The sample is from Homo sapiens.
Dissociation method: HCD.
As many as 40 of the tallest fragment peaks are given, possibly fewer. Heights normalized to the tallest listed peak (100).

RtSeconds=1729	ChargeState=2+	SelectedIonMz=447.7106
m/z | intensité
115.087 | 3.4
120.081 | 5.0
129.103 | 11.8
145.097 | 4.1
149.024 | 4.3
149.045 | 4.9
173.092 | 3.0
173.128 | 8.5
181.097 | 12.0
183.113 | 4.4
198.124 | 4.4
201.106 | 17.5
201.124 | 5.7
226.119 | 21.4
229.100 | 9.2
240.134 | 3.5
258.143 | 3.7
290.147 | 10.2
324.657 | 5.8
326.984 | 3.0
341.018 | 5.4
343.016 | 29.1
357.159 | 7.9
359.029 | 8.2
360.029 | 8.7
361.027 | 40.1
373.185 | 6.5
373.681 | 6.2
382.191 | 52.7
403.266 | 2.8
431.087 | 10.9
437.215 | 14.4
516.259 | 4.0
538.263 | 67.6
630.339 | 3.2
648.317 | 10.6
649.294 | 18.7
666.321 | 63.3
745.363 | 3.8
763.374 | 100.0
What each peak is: 290.147 = y2 +RD; 437.215 = y3 +F; 538.263 = y4 +T; 666.321 = y5 +Q; 763.374 = y6 +P; 382.191 = y6++; 229.100 = b2 +MP; 357.159 = b3 +Q; 648.317 = y5-H2O; 649.294 = y5-NH3; 324.657 = y5-H2O++; 745.363 = y6-H2O; 373.185 = y6-H2O++; 373.681 = y6-NH3++; 201.106 = a2; 198.124 = internal PQ-CO; 226.119 = internal PQ; 630.339 = internal PQTFR; 120.081 = Imm-F
Possible identities:
  MPQTFRD, probability 99%
Molecular formula: C38H59N11O12S
Calculated mass: 893.4065 Da
Error: +0.1 ppm
Matched intensity: 70%
Backbone bonds with an ion: 5 of 6
Source protein: Dual specificity tyrosine-phosphorylation-regulated kinase 1A (DYRK1A, Q13627)
Residues: 81-87
Protein's organism: Homo sapiens